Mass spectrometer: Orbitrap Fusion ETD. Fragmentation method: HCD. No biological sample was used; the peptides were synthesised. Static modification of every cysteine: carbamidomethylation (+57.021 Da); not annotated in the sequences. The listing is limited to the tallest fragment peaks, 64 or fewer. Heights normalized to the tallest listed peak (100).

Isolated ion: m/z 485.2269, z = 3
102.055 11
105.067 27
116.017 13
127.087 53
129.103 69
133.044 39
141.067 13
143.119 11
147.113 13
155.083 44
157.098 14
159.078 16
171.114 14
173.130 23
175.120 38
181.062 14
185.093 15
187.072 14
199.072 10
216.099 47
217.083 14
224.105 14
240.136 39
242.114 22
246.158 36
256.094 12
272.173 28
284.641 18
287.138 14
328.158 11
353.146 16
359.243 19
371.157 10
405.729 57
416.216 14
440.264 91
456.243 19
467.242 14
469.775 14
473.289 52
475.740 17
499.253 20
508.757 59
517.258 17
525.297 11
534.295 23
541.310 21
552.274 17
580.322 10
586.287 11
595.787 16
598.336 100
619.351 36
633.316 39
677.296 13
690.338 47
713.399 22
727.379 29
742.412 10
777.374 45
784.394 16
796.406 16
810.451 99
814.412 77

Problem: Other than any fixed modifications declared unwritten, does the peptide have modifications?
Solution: The answer is no.

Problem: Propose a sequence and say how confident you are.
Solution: KASETCSGCNIAR (very high, 99%)

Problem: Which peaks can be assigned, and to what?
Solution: 473.289 -> y4, 690.338 -> y6, 777.374 -> y7, 133.044 -> imm(C(cam)), 633.316 -> y5, 175.120 -> y1, 246.158 -> y2, 499.253 -> b5-H2O, 359.243 -> y3, 416.216 -> b4, 677.296 -> b6, 102.055 -> imm(E)